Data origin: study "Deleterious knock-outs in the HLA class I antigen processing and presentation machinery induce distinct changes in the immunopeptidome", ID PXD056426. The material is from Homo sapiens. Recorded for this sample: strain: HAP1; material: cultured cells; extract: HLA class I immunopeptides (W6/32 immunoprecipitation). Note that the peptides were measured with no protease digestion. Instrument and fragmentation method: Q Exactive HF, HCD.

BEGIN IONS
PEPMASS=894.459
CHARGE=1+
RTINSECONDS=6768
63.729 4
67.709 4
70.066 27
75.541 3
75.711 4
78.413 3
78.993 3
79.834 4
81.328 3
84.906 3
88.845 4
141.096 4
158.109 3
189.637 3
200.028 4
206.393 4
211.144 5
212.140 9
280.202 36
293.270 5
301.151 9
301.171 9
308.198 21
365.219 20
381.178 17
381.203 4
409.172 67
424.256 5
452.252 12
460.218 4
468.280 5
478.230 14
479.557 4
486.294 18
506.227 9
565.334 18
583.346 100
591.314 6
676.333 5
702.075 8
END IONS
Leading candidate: (pyro)-QEAPPLGSL
P(correct): 98%
Formula: C40H63N9O14; Share of listed intensity explained: 69%; Cleavages seen: 4 of 8; Protein match: Microtubule-associated serine/threonine-protein kinase 4 (MAST4, O15021); Position in protein: 1594-1602; Taxon: Homo sapiens; Order not fixed by the main ion series: Q1-A3, L6-G7, S8-L9
Peak assignments:
imm(P): 70.066
int PL: 211.144
int PPL: 308.198
int PPLG: 365.219
a4+: 381.178
b4+: 409.172
int PPLGS: 452.252
y5-H2O+: 468.280
a5+: 478.230
y5+: 486.294
b5+: 506.227
y6-H2O+: 565.334
y6+: 583.346
b7+: 676.333